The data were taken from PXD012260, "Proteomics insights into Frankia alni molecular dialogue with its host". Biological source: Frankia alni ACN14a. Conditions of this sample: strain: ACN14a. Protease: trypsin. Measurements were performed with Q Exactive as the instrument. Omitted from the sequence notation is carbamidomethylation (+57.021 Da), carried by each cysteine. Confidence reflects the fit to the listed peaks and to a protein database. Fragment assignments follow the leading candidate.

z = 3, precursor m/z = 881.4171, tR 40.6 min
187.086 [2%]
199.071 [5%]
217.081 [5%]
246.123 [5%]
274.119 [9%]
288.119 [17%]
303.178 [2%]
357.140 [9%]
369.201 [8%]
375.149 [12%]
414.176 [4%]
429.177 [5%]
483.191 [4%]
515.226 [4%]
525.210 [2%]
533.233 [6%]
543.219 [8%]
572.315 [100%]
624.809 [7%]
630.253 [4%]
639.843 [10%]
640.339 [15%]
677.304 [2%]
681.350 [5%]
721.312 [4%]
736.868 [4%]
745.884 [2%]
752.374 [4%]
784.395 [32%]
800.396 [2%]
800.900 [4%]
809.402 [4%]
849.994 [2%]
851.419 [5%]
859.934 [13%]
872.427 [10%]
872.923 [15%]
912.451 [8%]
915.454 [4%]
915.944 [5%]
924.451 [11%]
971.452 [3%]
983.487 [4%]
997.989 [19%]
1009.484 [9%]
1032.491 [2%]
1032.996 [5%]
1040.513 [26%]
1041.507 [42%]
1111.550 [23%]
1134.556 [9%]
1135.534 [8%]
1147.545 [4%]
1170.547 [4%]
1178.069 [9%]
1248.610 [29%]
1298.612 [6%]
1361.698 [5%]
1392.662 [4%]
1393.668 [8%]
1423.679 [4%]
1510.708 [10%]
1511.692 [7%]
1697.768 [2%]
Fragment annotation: y3 +GAR (303.178), y6 +PAT (572.315), y8 +PD (784.395), y9 +Q (912.451), y10 +A (983.487), y11 +G (1040.513), y12 +A (1111.550), y13 +H (1248.610), y13^2+ (624.809), y14 +I (1361.698), y14^2+ (681.350), y16^2+ +QQ (809.402), y17^2+ +T (859.934), y18^2+ +E (924.451), y19^2+ +F (997.989), y20^2+ +S (1041.507), y21^2+ +W (1134.556), y22^2+ +S (1178.069), b3 +SAE (288.119), b4 +S (375.149), y15-NH3^2+ (736.868), y16-H2O^2+ (800.396), y16-NH3^2+ (800.900), y17-NH3^2+ (851.419), y18-H2O^2+ (915.454), y18-NH3^2+ (915.944), y20-H2O^2+ (1032.491), y20-NH3^2+ (1032.996), b4-H2O (357.140), b5-H2O (543.219), b6-H2O (630.253), ES-H2O internal (199.071), ES internal (217.081), SW-CO internal (246.123), SW internal (274.119)
ID: SAESWSFETQQIHAGAQPDPATGAR
ID confidence: almost certain
Not ruled out: none in contention
Elemental formula: C113H168N34O40; Monoisotopic mass: 2641.2157 Da; Residues whose order the peaks leave open: S1-E3, P18-D19, P20-T22, G23-R25